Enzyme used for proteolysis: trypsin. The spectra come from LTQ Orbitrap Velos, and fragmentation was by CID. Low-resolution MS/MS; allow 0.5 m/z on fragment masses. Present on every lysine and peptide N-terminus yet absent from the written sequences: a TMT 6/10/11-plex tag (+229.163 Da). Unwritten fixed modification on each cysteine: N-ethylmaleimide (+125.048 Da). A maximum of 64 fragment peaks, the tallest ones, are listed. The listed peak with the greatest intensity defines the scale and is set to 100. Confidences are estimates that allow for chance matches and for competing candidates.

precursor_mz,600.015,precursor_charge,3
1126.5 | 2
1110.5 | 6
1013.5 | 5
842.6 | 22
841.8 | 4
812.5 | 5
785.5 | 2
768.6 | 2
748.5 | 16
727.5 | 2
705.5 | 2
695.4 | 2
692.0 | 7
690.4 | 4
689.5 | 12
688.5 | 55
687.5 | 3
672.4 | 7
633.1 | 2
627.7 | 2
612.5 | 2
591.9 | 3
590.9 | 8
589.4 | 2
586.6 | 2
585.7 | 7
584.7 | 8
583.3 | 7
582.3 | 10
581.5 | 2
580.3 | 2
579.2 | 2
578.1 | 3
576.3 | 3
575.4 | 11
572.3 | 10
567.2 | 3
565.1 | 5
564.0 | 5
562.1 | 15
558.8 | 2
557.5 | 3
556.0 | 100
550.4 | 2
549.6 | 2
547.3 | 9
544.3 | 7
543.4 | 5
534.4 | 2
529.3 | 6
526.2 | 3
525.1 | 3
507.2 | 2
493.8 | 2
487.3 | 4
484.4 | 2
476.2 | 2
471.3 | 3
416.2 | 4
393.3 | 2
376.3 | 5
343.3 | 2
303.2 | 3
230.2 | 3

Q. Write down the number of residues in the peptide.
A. 12 residues long.

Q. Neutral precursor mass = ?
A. It comes to 1797.023 Da, via (m/z − 1.00728) × 3.

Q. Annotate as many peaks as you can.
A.
y8++ 556.0
b4 688.5
b10++ 748.5
b4 M+1 689.5
b3 575.4
a3 547.3
y5 672.4
b9++ 692.0
y4 544.3
y8 1110.5
b7++ 564.0
b11++ 812.5
y3 416.2
y2 303.2
b3 M+1 576.3
y9++ 612.5
b2 476.2

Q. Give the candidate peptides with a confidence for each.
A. VFVLPCIQQIQR [99%]

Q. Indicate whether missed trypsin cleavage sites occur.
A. Missed cleavages: none.